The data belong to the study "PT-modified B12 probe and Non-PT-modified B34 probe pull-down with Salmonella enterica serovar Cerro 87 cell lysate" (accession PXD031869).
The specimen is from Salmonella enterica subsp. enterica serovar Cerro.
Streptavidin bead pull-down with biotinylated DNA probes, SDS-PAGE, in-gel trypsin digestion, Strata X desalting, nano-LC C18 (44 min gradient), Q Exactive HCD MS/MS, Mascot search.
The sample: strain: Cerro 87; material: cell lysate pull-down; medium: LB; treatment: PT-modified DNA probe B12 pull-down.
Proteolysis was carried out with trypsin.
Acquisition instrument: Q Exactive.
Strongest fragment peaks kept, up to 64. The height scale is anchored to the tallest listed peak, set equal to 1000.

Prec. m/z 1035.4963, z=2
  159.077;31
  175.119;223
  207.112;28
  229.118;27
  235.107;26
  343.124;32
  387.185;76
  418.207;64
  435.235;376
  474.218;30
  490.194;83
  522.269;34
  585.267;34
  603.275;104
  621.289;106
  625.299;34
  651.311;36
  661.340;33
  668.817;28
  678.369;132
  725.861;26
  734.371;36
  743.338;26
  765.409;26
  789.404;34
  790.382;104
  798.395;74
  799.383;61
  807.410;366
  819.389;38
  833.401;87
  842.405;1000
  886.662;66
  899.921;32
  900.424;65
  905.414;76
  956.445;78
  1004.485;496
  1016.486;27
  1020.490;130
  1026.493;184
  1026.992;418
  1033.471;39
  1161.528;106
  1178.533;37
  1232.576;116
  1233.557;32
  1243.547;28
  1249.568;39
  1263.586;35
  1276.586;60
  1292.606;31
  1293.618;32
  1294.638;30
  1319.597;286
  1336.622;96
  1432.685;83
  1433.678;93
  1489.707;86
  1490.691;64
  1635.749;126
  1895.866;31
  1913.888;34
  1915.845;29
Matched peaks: [(175.119, "y1"), (435.235, "y3"), (678.369, "y5"), (807.410, "y6"), (625.299, "y10^2+"), (1336.622, "y11"), (668.817, "y11^2+"), (842.405, "y14^2+"), (899.921, "y15^2+"), (159.077, "b2"), (387.185, "b4"), (474.218, "b5"), (621.289, "b6"), (734.371, "b7"), (1020.490, "b10"), (1263.586, "b12"), (1635.749, "b15"), (1895.866, "b17"), (418.207, "y3-NH3"), (661.340, "y5-NH3"), (789.404, "y6-H2O"), (790.382, "y6-NH3"), (905.414, "y7-NH3"), (1033.471, "y8-NH3"), (1161.528, "y9-NH3"), (1232.576, "y10-NH3"), (1319.597, "y11-NH3"), (1432.685, "y12-NH3"), (833.401, "y14-H2O^2+"), (603.275, "b6-H2O"), (1026.493, "precursor-H2O^2+"), (1026.992, "precursor-NH3^2+"), (207.112, "internal SF-CO"), (229.118, "internal ID"), (235.107, "internal SF"), (900.424, "y15^2+ isotope"), (1433.678, "y12-NH3 isotope")]
Suggested sequence: SAIDSFLSAQQDESRPYR (confidence 0.99)
Modified residues: none | Elemental formula: C88H136N26O32 | Precursor mass error: -1.6 ppm | Explained intensity: 75% | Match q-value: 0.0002 | Protein: DNA phosphorothioation-dependent restriction protein DptF (dptF, E2D683) | Residues: 148-165 | Neutral mass: 2068.978 Da | Order not shown by the fragments: S1-A2, A9-Q10, Q11-D12, S14-R15, P16-Y17